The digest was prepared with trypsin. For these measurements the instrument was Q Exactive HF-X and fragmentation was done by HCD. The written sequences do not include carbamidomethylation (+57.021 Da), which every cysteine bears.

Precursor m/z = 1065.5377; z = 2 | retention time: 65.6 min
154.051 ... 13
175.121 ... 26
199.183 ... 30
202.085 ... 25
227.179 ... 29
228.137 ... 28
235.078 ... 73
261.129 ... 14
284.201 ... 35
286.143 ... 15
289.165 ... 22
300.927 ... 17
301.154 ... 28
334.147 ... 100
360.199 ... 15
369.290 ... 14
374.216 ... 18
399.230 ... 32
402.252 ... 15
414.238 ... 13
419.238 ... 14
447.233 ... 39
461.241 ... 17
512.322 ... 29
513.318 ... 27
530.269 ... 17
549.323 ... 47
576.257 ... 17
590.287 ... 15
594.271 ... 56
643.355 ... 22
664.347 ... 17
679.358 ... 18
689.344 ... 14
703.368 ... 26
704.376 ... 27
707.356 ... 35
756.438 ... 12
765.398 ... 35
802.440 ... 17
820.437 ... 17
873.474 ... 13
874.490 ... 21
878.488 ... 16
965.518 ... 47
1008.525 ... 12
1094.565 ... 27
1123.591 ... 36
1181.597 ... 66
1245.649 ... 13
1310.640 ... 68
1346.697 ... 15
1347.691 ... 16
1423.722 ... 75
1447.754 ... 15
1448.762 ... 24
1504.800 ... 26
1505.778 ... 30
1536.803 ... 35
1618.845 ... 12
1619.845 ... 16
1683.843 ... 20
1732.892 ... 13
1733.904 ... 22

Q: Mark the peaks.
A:
  175.12 y1 +R
  289.17 y2 +N
  402.25 y3 +L
  549.32 y4 +F
  664.35 y5 +D
  765.40 y6 +T
  878.49 y7 +L
  965.52 y8 +S
  1094.57 y9 +E
  1181.60 y10 +S
  1310.64 y11 +E
  1423.72 y12 +L
  1536.80 y13 +I
  1683.84 y14 +M[Oxidation]
  235.08 b2 +SM[Oxidation]
  334.15 b3 +V
  447.23 b4 +L
  594.27 b5 +M[Oxidation]
  707.36 b6 +I
  820.44 b7 +L
  703.37 y12-H2O^2
  1619.85 y14-CH4SO
  530.27 b5-CH4SO
  576.26 b5-H2O
  643.36 b6-CH4SO
  689.34 b6-H2O
  756.44 b7-CH4SO
  419.24 a4
  679.36 a6
  228.14 int. LN
  261.13 int. LM[Oxidation]
  360.20 int. M[Oxidation]VL
  374.22 int. LM[Oxidation]I

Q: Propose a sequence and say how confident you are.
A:
  SM[Oxidation]VLM[Oxidation]ILESESLTDFLNR - almost certain
Probable co-eluting peptide: IIGIDLGTTNSAVAVLEGGEAK, 2+, precursor 1064.59. Ions: b2 227.18, b3 284.20, y5 461.24, y6 590.29, y8 802.44, y9 873.47